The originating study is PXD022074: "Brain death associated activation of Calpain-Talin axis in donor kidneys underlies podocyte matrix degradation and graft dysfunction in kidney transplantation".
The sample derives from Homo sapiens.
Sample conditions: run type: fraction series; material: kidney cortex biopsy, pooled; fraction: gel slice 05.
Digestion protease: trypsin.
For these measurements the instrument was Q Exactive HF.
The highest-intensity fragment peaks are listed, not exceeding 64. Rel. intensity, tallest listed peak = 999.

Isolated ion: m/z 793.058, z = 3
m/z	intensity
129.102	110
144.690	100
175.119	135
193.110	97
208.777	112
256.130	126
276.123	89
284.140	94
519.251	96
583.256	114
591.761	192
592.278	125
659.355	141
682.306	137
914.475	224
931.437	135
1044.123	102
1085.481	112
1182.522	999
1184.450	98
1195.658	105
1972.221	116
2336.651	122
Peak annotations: 175.119 = y1 +R; 519.251 = y4 +NTE; 682.306 = y5 +Y; 1085.481 = y9; 1182.522 = y10 +P; 591.761 = y10++; 659.355 = b7; 914.475 = b10 +PSA; 1195.658 = b13 +PAI; 583.256 = y10-NH3++; 256.130 = int(PSA)
Proposed peptide: KTAAGVMPSAPAIPGTNMYNTER
How sure: very likely, 90%
Other contenders: none
Modifications: none; Theoretical neutral mass: 2376.1566 Da; Bonds covered: 7 of 22; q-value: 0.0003; Source protein: Cadherin-related family member 2 (CDHR2, Q9BYE9); Location: 1196-1218; Taxon: Homo sapiens; Measured neutral mass: 2376.152 Da